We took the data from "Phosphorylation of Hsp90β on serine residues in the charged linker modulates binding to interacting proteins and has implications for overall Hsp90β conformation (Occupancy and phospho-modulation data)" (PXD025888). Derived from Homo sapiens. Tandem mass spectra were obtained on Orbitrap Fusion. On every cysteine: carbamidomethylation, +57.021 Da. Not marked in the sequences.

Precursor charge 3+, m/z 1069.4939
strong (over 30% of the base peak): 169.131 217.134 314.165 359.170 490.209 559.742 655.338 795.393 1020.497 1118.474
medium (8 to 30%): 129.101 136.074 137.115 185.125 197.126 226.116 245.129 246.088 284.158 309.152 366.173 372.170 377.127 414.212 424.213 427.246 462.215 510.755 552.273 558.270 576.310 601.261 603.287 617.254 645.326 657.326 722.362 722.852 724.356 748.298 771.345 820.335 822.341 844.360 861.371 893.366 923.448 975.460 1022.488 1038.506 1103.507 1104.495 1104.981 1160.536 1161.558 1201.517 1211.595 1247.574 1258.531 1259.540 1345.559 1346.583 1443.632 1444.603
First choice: IMNMIEEIK(+8)TPASTPVSGT(ph)PQAS(ph)PMIER(+10), probable
PTMs: a heavy SILAC label on K9, phosphorylation on T19, phosphorylation on S23 and a heavy SILAC label on R28
Monoisotopic mass: 3205.4630 Da
Error: -1.0 ppm
Bond coverage: 14 of 27
Source protein: BAR/IMD domain-containing adapter protein 2-like 1 (BAIAP2L1, Q9UHR4)
Species: Homo sapiens
Observed mass: 3205.460 Da
Peak annotations: y1 185.125 | y2 314.165 | y3 427.246 | y5 655.338 | y6 822.341 | y7 893.366 | y9 1118.474 | y9++ 559.742 | y14++ 820.335 | b2 245.129 | b3 359.170 | b4 490.209 | b5 603.287 | b7 861.371 | b10 1211.595 | y6-H3PO4 724.356 | y7-H3PO4 795.393 | y8-H3PO4 923.448 | y9-H3PO4 1020.497 | y9-H3PO4++ 510.755 | y10-H3PO4 1201.517 | y10-H3PO4++ 601.261 | y11-H3PO4 1258.531 | y12-H3PO4 1345.559 | y14-H3PO4++ 771.345 | a2 217.134 | a4 462.215 | internal-PV-CO 169.131 | internal-PV 197.126 | internal-PQ 226.116 | internal-MN 246.088 | internal-PVS 284.158 | internal-IEE 372.170 | internal-MNM 377.127 | y11-H3PO4 13C 1259.540 | y12-H3PO4 13C 1346.583